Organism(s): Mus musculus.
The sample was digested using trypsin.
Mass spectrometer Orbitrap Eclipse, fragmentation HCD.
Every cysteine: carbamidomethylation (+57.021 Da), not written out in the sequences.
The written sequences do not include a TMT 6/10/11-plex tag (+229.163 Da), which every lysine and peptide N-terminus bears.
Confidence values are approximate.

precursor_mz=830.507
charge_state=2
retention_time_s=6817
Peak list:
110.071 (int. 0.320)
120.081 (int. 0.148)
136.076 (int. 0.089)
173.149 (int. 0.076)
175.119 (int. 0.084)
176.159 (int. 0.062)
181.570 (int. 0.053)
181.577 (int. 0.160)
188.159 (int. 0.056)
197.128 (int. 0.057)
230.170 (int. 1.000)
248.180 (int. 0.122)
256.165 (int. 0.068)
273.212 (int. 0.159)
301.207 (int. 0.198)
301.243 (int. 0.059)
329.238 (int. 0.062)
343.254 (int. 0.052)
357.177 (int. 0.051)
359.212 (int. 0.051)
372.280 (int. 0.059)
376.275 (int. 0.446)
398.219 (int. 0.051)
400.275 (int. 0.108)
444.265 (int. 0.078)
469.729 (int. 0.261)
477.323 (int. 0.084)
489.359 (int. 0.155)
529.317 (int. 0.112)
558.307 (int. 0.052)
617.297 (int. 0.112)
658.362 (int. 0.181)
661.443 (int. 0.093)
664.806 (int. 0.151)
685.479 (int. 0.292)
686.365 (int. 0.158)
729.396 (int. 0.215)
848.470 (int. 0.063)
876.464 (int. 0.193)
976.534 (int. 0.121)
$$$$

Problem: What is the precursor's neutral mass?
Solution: (m/z − 1.00728) × 2 = 1658.999 Da.

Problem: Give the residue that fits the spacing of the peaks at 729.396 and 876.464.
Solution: They sit 147.068 apart, and that matches phenylalanine (F) (residue mass 147.068).

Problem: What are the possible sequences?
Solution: AVEEAFVPVIK
Conf.: high

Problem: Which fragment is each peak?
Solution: 120.081 is F immonium, 230.170 is cleaved tag, 273.212 is a1, 301.207 is b1, 372.280 is a2, 376.275 is y1, 400.275 is b2, 489.359 is y2, 529.317 is b3, 658.362 is b4, 685.479 is y4, 729.396 is b5, 848.470 is a6, 876.464 is b6

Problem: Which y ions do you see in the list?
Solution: y1, y2 and y4.

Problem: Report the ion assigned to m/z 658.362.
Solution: You are looking at b4 at m/z 658.362, which corresponds to the first 4 residues (AVEE), charge 1+.

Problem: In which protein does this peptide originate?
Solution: Poly(A) polymerase alpha (Papola, Q61183), residues 148 to 158 (other genes whose proteins hold it: 1).

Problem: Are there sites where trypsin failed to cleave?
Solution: None were missed.